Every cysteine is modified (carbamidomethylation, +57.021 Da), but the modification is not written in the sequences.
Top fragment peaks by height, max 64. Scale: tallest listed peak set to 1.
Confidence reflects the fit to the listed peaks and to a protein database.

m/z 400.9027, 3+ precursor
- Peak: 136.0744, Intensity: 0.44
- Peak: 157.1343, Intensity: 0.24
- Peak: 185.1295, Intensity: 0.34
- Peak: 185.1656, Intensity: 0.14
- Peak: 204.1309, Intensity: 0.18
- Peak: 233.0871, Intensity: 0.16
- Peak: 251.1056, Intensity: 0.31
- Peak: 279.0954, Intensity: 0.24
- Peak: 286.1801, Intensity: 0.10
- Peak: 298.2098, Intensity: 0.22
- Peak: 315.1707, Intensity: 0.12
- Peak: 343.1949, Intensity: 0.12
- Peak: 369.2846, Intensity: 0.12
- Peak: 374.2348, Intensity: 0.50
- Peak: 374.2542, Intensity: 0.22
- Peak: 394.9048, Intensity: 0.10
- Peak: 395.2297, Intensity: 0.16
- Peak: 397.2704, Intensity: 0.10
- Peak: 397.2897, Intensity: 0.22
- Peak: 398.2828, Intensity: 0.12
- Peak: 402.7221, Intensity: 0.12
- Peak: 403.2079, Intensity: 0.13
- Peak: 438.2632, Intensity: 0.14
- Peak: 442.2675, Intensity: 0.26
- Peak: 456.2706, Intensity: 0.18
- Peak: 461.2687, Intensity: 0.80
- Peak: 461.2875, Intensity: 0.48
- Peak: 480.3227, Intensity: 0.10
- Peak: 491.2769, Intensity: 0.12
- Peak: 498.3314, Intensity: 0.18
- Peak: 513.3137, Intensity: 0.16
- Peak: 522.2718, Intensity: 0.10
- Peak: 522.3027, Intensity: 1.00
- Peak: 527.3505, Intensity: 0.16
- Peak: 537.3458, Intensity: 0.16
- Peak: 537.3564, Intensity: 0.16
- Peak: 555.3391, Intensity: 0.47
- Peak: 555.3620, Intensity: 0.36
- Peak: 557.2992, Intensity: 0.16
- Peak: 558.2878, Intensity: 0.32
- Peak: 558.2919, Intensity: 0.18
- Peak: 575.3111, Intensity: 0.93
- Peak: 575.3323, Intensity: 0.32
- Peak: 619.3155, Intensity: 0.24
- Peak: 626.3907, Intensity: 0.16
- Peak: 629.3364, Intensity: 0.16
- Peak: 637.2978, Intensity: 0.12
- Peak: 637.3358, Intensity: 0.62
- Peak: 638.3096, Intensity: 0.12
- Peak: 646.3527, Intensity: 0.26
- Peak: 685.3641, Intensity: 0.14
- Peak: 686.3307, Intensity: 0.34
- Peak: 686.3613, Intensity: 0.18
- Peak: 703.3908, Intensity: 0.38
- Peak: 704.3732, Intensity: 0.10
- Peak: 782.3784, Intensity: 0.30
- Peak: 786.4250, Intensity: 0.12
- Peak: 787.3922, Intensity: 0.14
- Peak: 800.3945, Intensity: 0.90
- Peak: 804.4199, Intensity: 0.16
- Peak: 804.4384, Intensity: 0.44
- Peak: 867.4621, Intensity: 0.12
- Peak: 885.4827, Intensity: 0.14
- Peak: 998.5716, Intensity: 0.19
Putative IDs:
  IAIVTGANSGIGK, near certain, 99%
Molecular formula: C52H93N15O17 | Calculated monoisotopic mass: 1199.6874 Da | Bond coverage: 9 of 12 | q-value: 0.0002 | Protein match: Retinol dehydrogenase 12 (D915_007734, A0A4E0RYM6) | Taxon: Fasciola hepatica
Marked peaks: a2 157.13; b2 185.13; y2 204.13; b3 298.21; y7-NH3(2+) 315.17; y4 374.23; parent-H2O(3+) 394.90; parent-NH3(3+) 395.23; y9(2+) 402.72; y5 461.27; b5-H2O 480.32; b5 498.33; a6 527.35; b6-H2O 537.35; b6 555.34; y6-H2O 557.30; y6-NH3 558.29; y6 575.31; b7 626.39; y7-NH3 629.34; y7 646.35; y8-H2O 685.36; y9-H2O 786.43; y9-NH3 787.39; y9 804.42; b10-NH3 867.46; y10-H2O 885.48; y11-H2O 998.57

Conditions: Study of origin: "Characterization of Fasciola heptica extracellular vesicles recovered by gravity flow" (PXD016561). The sample under study is from Fasciola hepatica. Sample details: material: extracellular vesicles from excretory-secretory products; time: adult stage, 5 h culture; extract: gravity flow dialysis isolation. Proteins were subjected to digestion with trypsin.